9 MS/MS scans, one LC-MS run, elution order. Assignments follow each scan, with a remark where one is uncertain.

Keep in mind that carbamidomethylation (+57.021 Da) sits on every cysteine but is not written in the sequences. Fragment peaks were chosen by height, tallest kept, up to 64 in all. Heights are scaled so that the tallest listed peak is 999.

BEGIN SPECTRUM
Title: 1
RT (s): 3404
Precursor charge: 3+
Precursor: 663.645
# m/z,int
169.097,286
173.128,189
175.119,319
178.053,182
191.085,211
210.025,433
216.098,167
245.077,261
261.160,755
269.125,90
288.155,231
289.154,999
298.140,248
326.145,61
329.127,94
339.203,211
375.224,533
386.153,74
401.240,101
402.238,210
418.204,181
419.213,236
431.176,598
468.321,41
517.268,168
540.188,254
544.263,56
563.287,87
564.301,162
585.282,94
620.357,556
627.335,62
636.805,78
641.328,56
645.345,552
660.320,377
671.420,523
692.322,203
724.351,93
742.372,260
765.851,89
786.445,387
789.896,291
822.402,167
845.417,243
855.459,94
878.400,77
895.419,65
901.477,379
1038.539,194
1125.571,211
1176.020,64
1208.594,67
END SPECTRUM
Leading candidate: MSQLEQM[Oxidation]SHDN[Deamidated]GNLVLR (confidence 90%)
Explained intensity: 21%
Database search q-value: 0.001
From protein: Leucine-rich repeat-containing protein DDB_G0290503 isoform X1 (LOC106569441, A0ABM3CUI0)
Species: Salmo salar
Order not fixed by the main ion series: M1-Q6, G12-L16
Assigned peaks: y1 175.119, a2 191.085, b3-18 329.127, y10(2+) 563.287, y11(2+) 636.805, y6 671.420, y12-17(2+) 692.322, y7 786.445, y8 901.477, y9 1038.539, y10 1125.571

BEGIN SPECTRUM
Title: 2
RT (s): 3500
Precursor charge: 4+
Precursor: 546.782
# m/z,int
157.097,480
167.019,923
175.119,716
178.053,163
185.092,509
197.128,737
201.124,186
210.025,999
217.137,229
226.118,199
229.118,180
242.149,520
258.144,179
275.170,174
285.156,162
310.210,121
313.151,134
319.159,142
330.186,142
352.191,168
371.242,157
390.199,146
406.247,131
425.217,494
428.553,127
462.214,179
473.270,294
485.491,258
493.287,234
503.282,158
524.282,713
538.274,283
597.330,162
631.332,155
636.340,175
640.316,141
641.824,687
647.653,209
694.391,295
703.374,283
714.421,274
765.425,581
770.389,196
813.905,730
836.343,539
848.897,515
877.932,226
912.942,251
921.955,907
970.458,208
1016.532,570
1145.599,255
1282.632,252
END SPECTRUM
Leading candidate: LKVESSQEANSHAVQEVTAR as its M+1 isotope (confidence 35%)
Assigned peaks: y1 175.119, y6(2+) 352.191, y12(2+) 641.824, y6 703.374, y14(2+) 770.389, y15(2+) 813.905, y16-17(2+) 848.897, y17-18(2+) 912.942, y12 1282.632

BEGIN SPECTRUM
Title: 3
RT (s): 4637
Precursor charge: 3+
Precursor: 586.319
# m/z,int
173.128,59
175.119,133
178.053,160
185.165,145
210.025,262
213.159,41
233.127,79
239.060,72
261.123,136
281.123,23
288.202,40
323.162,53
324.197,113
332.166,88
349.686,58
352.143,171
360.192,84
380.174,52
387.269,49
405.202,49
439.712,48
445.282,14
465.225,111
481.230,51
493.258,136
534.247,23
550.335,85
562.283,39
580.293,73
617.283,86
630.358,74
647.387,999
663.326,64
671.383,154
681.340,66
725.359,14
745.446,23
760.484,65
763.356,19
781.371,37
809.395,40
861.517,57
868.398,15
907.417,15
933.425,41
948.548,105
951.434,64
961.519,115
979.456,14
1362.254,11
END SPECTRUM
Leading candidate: M[Oxidation]HLLS[Dehydrated]TQSTIPYVLR (confidence 30%); alternatively M[Oxidation]HLLST[Dehydrated]QSTIPYVLR (confidence 5%)
Assigned peaks (top candidate): y1 175.119, int VL-28 185.165, int VL 213.159, int PY-28 233.127, int PY 261.123, y2 288.202, y5(2+) 324.197, b6-18(2+) 332.166, int PYV 360.192, b3-18 380.174, y3 387.269, b7(2+) 405.202, b8-18(2+) 439.712, b4-18 493.258, y4 550.335, b5-18 562.283, b5 580.293, y5-17 630.358, y5 647.387, b6-18 663.326, y12-18(2+) 671.383, b6 681.340, b7 809.395, y7 861.517, y8 948.548, b9-18 979.456

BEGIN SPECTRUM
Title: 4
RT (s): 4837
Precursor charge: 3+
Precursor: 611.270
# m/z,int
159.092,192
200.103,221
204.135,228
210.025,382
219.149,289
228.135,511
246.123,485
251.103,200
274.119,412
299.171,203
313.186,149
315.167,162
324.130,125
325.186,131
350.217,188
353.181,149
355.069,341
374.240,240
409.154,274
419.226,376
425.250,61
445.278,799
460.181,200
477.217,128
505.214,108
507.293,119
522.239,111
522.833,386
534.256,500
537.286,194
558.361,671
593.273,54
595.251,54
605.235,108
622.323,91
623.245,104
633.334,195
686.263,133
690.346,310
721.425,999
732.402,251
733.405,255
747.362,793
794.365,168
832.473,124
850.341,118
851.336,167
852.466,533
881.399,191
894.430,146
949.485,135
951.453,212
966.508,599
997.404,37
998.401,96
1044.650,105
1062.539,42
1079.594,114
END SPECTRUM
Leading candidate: SWADYQEGFGGVDSQGK as its M+1 isotope (confidence 99%)
Explained intensity: 29%
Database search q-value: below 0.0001
From protein: Fibrinogen alpha chain isoform X1 (fga, A0A1S3SBW9)
Species: Salmo salar
Order not fixed by the main ion series: S1-W2, A3-D4, Q6-E7, G11-V12, S14-Q15, G16-K17
Assigned peaks: W immonium 159.092, y2 204.135, a2 246.123, b2 274.119, y3-17 315.167, y4 419.226, b4 460.181, y5 534.256, a5 595.251, b5-18 605.235, b5 623.245, y7 690.346, y8 747.362, y9 894.430, y10 951.453

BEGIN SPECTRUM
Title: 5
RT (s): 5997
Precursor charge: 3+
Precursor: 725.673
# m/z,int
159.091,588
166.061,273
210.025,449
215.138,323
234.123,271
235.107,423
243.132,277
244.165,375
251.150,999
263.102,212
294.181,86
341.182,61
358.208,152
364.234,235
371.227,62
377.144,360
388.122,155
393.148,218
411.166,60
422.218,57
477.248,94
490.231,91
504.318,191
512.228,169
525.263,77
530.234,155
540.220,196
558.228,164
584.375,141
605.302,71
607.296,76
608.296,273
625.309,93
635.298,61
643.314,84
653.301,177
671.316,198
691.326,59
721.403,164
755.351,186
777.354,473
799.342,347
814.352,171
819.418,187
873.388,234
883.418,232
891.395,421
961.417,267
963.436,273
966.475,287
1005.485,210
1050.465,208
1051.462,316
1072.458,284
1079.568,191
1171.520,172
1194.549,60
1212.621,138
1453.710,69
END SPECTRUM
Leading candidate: EGSHFIYGIVSWGDQCGLK and a sodium ion in place of a proton (+21.982 Da), position not fixed by the fragments (confidence 90%)
From protein: trypsin (habp2, A0A1S3N3C0)
Species: Salmo salar
Assigned peaks: W immonium 159.091, b4-18 393.148, b4 411.166, y4 477.248, a5 530.234, b5-18 540.220, b5 558.228, y5 605.302, b6-18 653.301, b6 671.316, y7 799.342, b8-18 873.388, b8 891.395, y9 1072.458, y10 1171.520

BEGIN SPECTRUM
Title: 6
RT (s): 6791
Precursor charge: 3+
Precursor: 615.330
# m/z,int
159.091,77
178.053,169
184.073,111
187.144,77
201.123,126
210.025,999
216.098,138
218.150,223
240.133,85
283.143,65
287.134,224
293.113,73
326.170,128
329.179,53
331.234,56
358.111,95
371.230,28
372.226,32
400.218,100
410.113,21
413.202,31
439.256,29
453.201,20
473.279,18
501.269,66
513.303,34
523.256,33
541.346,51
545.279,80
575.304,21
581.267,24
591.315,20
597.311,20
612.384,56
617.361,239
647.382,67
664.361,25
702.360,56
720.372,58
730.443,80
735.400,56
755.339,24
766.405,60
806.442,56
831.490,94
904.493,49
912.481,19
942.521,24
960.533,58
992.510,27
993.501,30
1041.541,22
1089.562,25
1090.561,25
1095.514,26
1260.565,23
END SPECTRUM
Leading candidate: EKLMAFYETISQAIKA as its M+1 isotope (confidence 90%)
Explained intensity: 35%
Order not fixed by the main ion series: E1-L3, M4-F6, S11-A13, K15-A16
Assigned peaks: y2-17 201.123, y2 218.150, b2-18 240.133, int SQA 287.134, int ISQ 329.179, y3 331.234, b3 371.230, int ISQA 400.218, y5-17 513.303, y6 617.361, b6-18 702.360, b6 720.372, y7 730.443, y8 831.490, y9-18 942.521, y9 960.533, b9-18 1095.514

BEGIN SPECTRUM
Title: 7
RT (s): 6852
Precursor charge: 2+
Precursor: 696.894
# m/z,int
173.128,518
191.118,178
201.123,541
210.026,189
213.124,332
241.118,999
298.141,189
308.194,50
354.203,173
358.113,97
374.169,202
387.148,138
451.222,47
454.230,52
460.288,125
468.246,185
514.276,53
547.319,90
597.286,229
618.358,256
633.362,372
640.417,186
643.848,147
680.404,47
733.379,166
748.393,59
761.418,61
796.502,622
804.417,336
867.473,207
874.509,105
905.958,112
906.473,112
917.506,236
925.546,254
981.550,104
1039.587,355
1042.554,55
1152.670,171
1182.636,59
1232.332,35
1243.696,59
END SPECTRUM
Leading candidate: [Delta:H(2)C(2)]-VDINEVGPLALAR (confidence 40%)
Assigned peaks: a2 213.124, b2 241.118, b3 354.203, b4-17 451.222, b4 468.246, b5 597.286, y6 640.417, y7-17 680.404, y8 796.502, y9 925.546, y10 1039.587, y11 1152.670

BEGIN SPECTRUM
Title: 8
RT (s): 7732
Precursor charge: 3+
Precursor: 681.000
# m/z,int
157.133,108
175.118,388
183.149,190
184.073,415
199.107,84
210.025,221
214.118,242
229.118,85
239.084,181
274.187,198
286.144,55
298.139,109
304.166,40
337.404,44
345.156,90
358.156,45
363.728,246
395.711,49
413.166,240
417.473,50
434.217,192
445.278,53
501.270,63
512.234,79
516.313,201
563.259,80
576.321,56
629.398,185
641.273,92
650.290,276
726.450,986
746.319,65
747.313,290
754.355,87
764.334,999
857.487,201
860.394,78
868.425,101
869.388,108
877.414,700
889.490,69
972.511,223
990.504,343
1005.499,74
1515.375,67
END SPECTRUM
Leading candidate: FDLQNEFGVILNSEMQR as its M+1 isotope (confidence 85%)
Explained intensity: 40%
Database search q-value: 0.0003
From protein: Apolipoprotein B-100 (apoba, A0A1S3SQ44)
Species: Salmo salar
Order not fixed by the main ion series: F1-V9, M15-Q16
Assigned peaks: y1 175.118, int DL 229.118, int FGV 304.166, y3 434.217, y4 563.259, y5 650.290, y6-18 746.319, y6-17 747.313, y6 764.334, y7-17 860.394, y7 877.414, y8 990.504

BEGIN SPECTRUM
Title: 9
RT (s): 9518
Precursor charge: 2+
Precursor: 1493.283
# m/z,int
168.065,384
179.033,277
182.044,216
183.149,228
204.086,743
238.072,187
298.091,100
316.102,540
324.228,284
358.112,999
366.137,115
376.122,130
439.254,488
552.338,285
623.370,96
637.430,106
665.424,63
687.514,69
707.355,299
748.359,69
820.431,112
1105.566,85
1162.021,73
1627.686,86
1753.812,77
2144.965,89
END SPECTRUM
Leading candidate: LPILDIAPLDIGGADQEFGLDIGPVCFK as its M+2 isotope (confidence 55%)
Assigned peaks: a2 183.149, b3 324.228, int PILD 439.254, b5 552.338, a6 637.430, b6 665.424, y6 707.355, y7 820.431, y10 1105.566

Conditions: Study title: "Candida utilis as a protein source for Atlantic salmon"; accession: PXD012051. Biological source: Salmo salar. Atlantic salmon were fed a fishmeal control diet or diets with soybean meal and/or Candida utilis yeast to study distal intestine responses and plasma proteome changes. Plasma from four fish per diet (fishmeal, soybean meal, soybean meal plus 200 g/kg C. utilis, fishmeal plus 200 g/kg C. utilis) was sampled after 30 days of feeding and analysed by label-free proteomics. Recorded for this sample: material: blood plasma. Proteins were subjected to digestion with trypsin. Recorded on Q Exactive.